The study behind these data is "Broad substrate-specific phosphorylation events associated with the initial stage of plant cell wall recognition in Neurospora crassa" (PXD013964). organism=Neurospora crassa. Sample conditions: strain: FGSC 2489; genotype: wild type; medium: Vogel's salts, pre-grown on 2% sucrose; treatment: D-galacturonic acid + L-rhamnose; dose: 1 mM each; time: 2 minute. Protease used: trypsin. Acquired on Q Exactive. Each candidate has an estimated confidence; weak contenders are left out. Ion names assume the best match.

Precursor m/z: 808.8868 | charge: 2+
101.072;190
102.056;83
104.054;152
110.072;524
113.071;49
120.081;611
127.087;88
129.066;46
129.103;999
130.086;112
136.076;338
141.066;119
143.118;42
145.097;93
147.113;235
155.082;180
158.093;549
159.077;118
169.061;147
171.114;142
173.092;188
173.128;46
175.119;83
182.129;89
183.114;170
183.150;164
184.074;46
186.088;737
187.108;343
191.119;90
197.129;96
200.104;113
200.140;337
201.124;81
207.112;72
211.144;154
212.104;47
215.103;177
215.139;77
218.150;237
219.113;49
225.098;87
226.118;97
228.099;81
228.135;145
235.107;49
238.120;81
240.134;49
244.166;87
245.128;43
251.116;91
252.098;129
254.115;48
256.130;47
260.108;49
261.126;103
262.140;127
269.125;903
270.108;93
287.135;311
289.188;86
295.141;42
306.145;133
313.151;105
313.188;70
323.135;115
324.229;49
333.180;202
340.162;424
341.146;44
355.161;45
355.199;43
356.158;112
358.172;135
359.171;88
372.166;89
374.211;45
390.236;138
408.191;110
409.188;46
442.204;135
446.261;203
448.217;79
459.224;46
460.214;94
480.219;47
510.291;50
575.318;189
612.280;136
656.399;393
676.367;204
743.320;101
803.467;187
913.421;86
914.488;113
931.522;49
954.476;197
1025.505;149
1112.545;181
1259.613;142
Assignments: 269.125 b3-H2O, 186.088 b2, 120.081 F immonium, 158.093 a2, 340.162 b4-H2O, 200.140 y2-H2O, 287.135 b3, 218.150 y2, 676.367 y7, 954.476 y9, 101.072 Q immonium, 575.318 y6, 1112.545 y11, 104.054 M immonium, 1025.505 y10, 169.061 b2-NH3, 1259.613 y12, 390.236 y4, 358.172 b4, 306.145 internal AFS, 270.108 b3-NH3, 289.188 y3, 201.124 y2-NH3, 341.146 b4-NH3
ID: NATAFSAFMTGQTAKA - 99%
Mods: none | Molecular formula: C70H109N19O23S | Theoretical neutral mass: 1615.7664 Da | Cleavages seen: 11 of 15 | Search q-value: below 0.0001 | Protein's organism: Neurospora crassa | Precursor neutral mass: 1615.759 Da